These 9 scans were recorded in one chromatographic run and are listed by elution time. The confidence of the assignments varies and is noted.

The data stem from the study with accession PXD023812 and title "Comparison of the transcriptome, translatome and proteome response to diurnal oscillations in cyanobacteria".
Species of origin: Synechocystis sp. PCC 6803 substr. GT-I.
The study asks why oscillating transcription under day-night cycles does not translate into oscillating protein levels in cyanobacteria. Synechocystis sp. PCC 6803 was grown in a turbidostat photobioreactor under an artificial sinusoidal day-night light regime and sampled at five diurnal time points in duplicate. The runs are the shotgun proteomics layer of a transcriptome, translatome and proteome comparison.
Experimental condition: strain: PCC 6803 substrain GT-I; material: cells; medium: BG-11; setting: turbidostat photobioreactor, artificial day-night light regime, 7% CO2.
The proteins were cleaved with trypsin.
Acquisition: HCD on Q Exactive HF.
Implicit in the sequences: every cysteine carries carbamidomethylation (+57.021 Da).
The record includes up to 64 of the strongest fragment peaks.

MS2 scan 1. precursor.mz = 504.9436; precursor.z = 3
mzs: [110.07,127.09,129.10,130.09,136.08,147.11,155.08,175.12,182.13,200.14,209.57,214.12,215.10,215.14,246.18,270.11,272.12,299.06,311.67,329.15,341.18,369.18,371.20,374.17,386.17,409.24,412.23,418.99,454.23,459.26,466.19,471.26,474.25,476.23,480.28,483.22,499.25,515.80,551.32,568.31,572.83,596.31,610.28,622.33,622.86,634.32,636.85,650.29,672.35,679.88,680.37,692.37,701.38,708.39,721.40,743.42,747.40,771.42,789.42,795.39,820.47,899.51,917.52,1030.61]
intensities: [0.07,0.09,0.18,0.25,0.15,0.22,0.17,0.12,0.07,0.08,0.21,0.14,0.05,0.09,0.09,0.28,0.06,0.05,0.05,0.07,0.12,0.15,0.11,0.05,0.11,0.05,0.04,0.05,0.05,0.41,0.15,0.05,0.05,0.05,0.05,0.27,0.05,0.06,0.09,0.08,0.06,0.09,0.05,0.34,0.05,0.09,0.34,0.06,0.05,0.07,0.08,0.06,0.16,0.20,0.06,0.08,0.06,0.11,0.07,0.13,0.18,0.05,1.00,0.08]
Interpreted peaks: 127.09 (a2); 129.10 (y1-H2O); 130.09 (y1-NH3); 136.08 (Y immonium); 147.11 (y1); 155.08 (b2); 214.12 (internal VN); 215.10 (internal DV); 246.18 (y2); 270.11 (b3); 272.12 (internal GDV); 329.15 (internal DVN); 341.18 (a4); 369.18 (b4); 386.17 (internal GDVN); 459.26 (y8++); 466.19 (b5-NH3); 474.25 (internal PGYR); 483.22 (b5); 515.80 (y9++); 568.31 (a6); 572.83 (y10++); 596.31 (b6); 634.32 (b12++); 672.35 (internal PGYRPT); 679.88 (y12++); 708.39 (y13++); 820.47 (y7); 899.51 (y8-H2O); 917.52 (y8); 1030.61 (y9)
Sequence: PGDVNLPGYRPTVK, secure
Molecular formula: C68H109N19O20; Monoisotopic mass: 1511.8096 Da; From protein: Acetolactate synthase (ilvG, P73913); Position in protein: 197-210; Neutral mass: 1511.809 Da; Cleavage: one end was not made by the enzyme

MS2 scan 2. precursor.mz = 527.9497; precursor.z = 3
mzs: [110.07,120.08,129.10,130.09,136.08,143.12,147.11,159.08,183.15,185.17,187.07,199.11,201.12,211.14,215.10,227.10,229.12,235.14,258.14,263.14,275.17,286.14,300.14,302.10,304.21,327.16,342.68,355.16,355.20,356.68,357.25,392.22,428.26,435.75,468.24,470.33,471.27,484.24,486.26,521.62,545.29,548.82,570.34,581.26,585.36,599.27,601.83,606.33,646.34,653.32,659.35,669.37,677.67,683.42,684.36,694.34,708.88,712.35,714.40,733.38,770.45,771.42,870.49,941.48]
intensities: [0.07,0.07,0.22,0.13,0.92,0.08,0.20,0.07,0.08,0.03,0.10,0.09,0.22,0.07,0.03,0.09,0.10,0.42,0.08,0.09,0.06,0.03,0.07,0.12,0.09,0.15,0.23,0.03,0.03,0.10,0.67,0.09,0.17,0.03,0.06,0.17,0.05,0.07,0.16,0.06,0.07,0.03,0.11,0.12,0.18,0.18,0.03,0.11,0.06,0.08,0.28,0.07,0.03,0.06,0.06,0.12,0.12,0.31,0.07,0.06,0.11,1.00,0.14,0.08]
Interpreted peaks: 129.10 (y1-H2O); 130.09 (y1-NH3); 147.11 (y1); 159.08 (internal GE-CO); 183.15 (internal LP-CO); 187.07 (internal GE); 199.11 (a2); 201.12 (internal DL-CO); 211.14 (internal LP); 227.10 (b2); 229.12 (internal DL); 258.14 (internal KE); 286.14 (internal VGE); 300.14 (b5++); 302.10 (internal GED); 355.20 (b3); 356.68 (b6++); 357.25 (y3); 435.75 (y8++); 470.33 (y4); 484.24 (b4); 486.26 (internal KEDL); 581.26 (b5-H2O); 585.36 (y5); 599.27 (b5); 653.32 (b12-NH3++); 669.37 (y12-H2O++); 684.36 (a6); 694.34 (b6-H2O); 712.35 (b6); 714.40 (y6); 771.42 (y7); 870.49 (y8)
Sequence: [+26.0157]-EAKEDLVGEDLPLK, probable
Monoisotopic mass: 1580.8298 Da; From protein: Small ribosomal subunit protein bS1A (rps1A, P73530); Position in protein: 153-166; Neutral mass: 1580.827 Da

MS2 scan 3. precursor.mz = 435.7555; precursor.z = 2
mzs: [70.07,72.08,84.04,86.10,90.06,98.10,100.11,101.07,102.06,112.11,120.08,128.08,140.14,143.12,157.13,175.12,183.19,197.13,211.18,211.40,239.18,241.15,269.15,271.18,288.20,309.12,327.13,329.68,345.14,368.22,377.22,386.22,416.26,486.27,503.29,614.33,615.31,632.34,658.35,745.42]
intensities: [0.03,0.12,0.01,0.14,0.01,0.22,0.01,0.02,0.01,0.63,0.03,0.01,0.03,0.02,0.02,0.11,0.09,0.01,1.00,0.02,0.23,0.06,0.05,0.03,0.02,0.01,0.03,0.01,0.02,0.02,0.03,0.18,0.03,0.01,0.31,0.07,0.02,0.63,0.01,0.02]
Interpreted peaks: 72.08 (V immonium); 84.04 (E-H2O immonium); 86.10 (L/I immonium); 98.10 (a1); 101.07 (Q immonium); 102.06 (E immonium); 175.12 (y1); 211.18 (a2); 239.18 (b2); 271.18 (y2-NH3); 288.20 (y2); 327.13 (internal ESQ-H2O); 345.14 (internal ESQ); 368.22 (b3); 416.26 (y3); 486.27 (y4-NH3); 503.29 (y4); 614.33 (y5-H2O); 615.31 (y5-NH3); 632.34 (y5); 745.42 (y6)
Sequence: [+26.0157]-VLESQLR, probable
Monoisotopic mass: 869.4971 Da; From protein: Phycobilisome rod-core linker polypeptide CpcG (cpcG, P73093); Position in protein: 65-71; Neutral mass: 869.496 Da

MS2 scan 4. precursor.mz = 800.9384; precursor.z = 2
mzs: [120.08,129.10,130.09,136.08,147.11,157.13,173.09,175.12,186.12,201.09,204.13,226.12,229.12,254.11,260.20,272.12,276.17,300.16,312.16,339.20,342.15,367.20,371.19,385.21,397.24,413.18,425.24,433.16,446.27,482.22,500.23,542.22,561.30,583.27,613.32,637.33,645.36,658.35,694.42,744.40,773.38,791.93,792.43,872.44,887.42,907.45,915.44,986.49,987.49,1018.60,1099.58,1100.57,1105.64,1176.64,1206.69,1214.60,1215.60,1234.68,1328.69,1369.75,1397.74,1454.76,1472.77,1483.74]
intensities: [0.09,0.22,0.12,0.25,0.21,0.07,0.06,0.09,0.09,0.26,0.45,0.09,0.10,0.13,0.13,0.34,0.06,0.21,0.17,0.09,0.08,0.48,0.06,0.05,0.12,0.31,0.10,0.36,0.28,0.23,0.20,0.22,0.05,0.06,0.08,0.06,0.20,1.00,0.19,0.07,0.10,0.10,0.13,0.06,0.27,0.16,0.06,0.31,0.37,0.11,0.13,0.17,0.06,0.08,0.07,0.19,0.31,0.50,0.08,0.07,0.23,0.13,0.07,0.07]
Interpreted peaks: 129.10 (y1-H2O); 130.09 (y1-NH3); 136.08 (Y immonium); 147.11 (y1); 186.12 (y2-H2O); 204.13 (y2); 312.16 (b3); 367.20 (y3); 397.24 (a4); 425.24 (b4); 583.27 (y5); 645.36 (y11++); 694.42 (b6); 791.93 (p-H2O++); 792.43 (p-NH3++); 907.45 (y8); 1018.60 (b9); 1105.64 (b10); 1176.64 (y10); 1206.69 (a11); 1234.68 (b11); 1369.75 (a12); 1397.74 (b12); 1454.76 (b13)
Sequence: [+26.0157]-LGDILRPLNSEYGK, outside chance
Neutral mass: 1599.862 Da

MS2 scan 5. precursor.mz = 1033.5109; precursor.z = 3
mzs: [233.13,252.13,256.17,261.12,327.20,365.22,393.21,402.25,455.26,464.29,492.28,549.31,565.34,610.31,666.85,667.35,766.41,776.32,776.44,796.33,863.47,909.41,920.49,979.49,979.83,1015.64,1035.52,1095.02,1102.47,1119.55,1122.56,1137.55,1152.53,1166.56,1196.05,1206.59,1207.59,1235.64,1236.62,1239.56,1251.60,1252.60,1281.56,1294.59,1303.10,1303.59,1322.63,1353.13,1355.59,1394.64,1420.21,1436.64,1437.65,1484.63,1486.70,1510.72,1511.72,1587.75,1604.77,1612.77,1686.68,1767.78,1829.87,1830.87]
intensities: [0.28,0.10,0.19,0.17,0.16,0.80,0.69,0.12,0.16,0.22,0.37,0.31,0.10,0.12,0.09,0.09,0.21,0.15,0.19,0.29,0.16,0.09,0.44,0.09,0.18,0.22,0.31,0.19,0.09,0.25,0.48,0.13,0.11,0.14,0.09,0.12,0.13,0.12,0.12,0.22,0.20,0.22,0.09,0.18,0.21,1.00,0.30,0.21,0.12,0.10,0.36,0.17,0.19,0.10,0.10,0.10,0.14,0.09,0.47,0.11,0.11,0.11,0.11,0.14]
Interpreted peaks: 256.17 (b3); 327.20 (b4); 455.26 (b5); 565.34 (internal PSGPLI); 766.41 (b8); 796.33 (y6); 909.41 (y7); 1119.55 (y9); 1206.59 (y10); 1207.59 (y10 isotope); 1303.59 (y11-H2O); 1436.64 (y12); 1437.65 (y12 isotope)
Sequence: GVVAQPDVPSGPLIACVDDSPLICQTMEK as its M+2 isotope, probable
Molecular formula: C132H218N34O45S3; Monoisotopic mass: 3095.4977 Da; From protein: PatA subfamily (sll0038, Q55448); Position in protein: 265-293; Neutral mass: 3097.511 Da (M+2 peak)

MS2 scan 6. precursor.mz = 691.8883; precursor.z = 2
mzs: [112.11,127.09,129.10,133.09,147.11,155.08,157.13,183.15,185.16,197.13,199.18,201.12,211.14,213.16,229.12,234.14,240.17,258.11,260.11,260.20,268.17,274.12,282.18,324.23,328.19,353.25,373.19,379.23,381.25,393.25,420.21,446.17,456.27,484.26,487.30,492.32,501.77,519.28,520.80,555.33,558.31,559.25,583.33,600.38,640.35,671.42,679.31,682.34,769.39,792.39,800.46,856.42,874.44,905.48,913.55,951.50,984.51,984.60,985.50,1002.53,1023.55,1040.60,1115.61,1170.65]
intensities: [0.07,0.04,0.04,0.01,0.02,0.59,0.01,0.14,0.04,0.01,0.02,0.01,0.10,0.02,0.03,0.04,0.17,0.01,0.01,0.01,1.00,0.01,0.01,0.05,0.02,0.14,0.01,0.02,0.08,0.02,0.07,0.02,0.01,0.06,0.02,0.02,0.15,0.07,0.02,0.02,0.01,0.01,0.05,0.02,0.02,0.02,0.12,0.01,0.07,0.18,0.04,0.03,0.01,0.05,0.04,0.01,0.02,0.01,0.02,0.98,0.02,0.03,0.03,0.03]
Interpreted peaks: 127.09 (a2); 129.10 (y1-H2O); 147.11 (y1); 155.08 (b2); 183.15 (internal IP-CO); 211.14 (internal IP); 234.14 (y2); 240.17 (a3); 260.11 (internal CV); 268.17 (b3); 274.12 (internal LC); 324.23 (internal LIP); 353.25 (a4); 373.19 (internal LCV); 381.25 (b4); 420.21 (y4); 446.17 (internal CVGE); 484.26 (internal PILC); 501.77 (y9++); 519.28 (y5); 558.31 (y10++); 583.33 (internal PILCV); 640.35 (internal PILCVG); 679.31 (y6); 792.39 (y7); 905.48 (y8); 984.51 (y9-H2O); 985.50 (y9-NH3); 1002.53 (y9); 1115.61 (y10)
Sequence: [+26.0157]-AGLIPILCVGESK, probable
Monoisotopic mass: 1381.7639 Da; From protein: Triosephosphate isomerase (tpiA, Q59994); Position in protein: 120-132; Neutral mass: 1381.762 Da

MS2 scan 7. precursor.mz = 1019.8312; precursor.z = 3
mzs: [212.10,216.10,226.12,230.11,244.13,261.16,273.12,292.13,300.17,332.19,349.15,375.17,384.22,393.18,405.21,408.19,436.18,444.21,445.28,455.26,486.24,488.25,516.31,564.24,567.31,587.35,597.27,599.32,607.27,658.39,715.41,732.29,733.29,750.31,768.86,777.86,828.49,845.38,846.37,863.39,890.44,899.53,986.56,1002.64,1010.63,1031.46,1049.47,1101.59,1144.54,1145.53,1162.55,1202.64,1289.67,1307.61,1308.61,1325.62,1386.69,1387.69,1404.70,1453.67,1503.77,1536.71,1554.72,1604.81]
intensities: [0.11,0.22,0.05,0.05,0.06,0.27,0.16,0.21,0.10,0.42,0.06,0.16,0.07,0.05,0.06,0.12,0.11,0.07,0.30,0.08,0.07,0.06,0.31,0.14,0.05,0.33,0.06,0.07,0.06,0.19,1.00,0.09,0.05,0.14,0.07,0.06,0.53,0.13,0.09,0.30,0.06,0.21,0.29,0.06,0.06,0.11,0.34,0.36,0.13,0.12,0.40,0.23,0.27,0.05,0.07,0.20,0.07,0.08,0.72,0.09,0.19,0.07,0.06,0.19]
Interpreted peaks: 212.10 (internal QT-H2O); 216.10 (b2); 230.11 (internal QT); 244.13 (y2-NH3); 261.16 (y2); 273.12 (b3); 292.13 (internal YQ); 300.17 (internal LW); 332.19 (y3); 349.15 (internal QGY); 375.17 (internal YQT-H2O); 393.18 (internal YQT); 405.21 (internal LYQ); 408.19 (a4); 436.18 (b4); 444.21 (internal QTVD); 445.28 (y4); 486.24 (internal N[+0.9840]ALW); 516.31 (y5); 564.24 (b5); 587.35 (y6); 658.39 (y7); 715.41 (y8); 732.29 (b7-H2O); 750.31 (b7); 828.49 (y9); 845.38 (b8-H2O); 863.39 (b8); 899.53 (y10); 986.56 (y11); 1031.46 (b9-H2O); 1049.47 (b9); 1101.59 (y12); 1144.54 (b10-H2O); 1145.53 (b10-NH3); 1162.55 (b10); 1202.64 (y13); 1289.67 (y14); 1307.61 (b11-H2O); 1308.61 (b11-H2O isotope); 1325.62 (b11); 1386.69 (y15-H2O); 1387.69 (y15-H2O isotope); 1404.70 (y15); 1453.67 (b12); 1503.77 (y16); 1536.71 (b13-H2O); 1554.72 (b13); 1604.81 (y17)
Sequence: SQGYQN[+0.9840]ALWLYQTVDSTDSALGAAALANK, probable
Molecular formula: C134H205N35O47; Monoisotopic mass: 3056.4727 Da; From protein: Slr1590 protein (slr1590, P72968); Position in protein: 70-98; Neutral mass: 3056.472 Da

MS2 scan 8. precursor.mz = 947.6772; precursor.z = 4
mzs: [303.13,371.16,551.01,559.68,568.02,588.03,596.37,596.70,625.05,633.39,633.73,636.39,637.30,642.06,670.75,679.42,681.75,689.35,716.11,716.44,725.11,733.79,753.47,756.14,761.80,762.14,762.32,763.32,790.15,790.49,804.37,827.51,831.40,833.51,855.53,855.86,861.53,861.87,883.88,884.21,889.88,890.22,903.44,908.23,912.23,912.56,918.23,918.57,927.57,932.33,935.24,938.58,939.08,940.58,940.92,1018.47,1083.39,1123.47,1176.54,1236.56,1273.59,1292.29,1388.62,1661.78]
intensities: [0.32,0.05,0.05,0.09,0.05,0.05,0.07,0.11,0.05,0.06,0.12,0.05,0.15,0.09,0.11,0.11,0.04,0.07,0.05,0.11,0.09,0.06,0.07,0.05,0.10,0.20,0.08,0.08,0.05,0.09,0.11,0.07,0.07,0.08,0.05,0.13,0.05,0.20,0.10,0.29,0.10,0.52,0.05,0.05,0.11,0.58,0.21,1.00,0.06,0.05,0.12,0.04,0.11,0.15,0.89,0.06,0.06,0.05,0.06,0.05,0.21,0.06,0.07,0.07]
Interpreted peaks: 637.30 (y13++); 689.35 (y7); 804.37 (y8); 903.44 (y9); 1018.47 (y10); 1083.39 (b10); 1176.54 (y12); 1273.59 (y13); 1388.62 (y14)
Sequence: MTSEGADFDEVLTAAQQLGYAEADPSADVDGLDAADK as its M+1 isotope, uncertain
Neutral mass: 3786.680 Da (M+1 peak)

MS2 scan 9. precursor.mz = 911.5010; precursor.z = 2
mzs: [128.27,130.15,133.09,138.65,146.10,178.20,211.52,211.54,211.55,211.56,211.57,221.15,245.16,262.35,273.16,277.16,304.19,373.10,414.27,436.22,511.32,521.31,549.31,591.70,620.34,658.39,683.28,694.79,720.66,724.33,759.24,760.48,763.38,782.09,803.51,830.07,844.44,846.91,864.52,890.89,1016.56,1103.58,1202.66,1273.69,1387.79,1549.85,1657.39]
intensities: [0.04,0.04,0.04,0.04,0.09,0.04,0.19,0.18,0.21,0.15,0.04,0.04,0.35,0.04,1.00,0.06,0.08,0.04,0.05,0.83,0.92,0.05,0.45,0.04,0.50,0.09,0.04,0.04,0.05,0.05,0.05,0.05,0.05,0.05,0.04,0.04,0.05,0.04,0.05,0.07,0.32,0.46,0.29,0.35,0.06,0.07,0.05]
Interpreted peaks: 245.16 (a2); 273.16 (b2); 277.16 (internal YL); 414.27 (y4); 436.22 (b3); 511.32 (y5); 521.31 (a4); 549.31 (b4); 620.34 (b5); 658.39 (y6); 1016.56 (y9); 1103.58 (y10); 1202.66 (y11); 1273.69 (y12); 1549.85 (y14)
Sequence: [+26.0157]-VFYLAVSPNFFPPGIK, probable
Monoisotopic mass: 1820.9865 Da; From protein: Glucose-6-phosphate 1-dehydrogenase (zwf, P73411); Position in protein: 132-147; Neutral mass: 1820.987 Da